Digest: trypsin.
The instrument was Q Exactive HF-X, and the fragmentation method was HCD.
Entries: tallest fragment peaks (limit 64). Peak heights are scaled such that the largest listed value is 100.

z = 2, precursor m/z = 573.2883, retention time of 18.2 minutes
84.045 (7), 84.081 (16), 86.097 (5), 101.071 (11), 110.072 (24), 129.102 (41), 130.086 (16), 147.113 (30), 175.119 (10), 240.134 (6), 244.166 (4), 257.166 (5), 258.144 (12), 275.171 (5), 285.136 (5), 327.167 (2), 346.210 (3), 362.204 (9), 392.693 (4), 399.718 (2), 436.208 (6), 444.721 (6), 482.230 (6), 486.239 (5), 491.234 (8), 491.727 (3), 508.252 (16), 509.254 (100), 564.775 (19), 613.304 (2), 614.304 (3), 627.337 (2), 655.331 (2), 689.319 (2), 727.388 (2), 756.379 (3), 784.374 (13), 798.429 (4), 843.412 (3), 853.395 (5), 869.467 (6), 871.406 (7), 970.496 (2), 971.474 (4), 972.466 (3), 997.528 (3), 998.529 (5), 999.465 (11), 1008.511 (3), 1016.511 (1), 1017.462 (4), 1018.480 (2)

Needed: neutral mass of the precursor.
Computed: 1144.562 Da. Method: (m/z − 1.00728) × 2.

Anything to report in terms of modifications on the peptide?
None.

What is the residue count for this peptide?
The peptide has 9 residues.

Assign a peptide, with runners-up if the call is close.
1. HFRDVESQK 0.99

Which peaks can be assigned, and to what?
y1 147.113; y2 275.171; y3 362.204; y8 1008.511; b2 285.136; b5 655.331; b6 784.374; b6++ 392.693; b7 871.406; b7++ 436.208; b8 999.465; y1-H2O 129.102; y1-NH3 130.086; y2-NH3 258.144; b7-H2O 853.395; b8-H2O++ 491.234; b8-NH3++ 491.727; a5 627.337; a6 756.379; a7 843.412; a8 971.474; prec-NH3++ 564.775; Imm-E-H2O 84.045; Imm-K-NH3 84.081; Imm-Q 101.071; Imm-H 110.072

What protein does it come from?
Protein LSM12 (Lsm12, Q9D0R8), residues 169 to 177.

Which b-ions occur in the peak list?
b2, b5, b6, b7 and b8.

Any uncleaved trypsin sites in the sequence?
Yes, 1: after R3.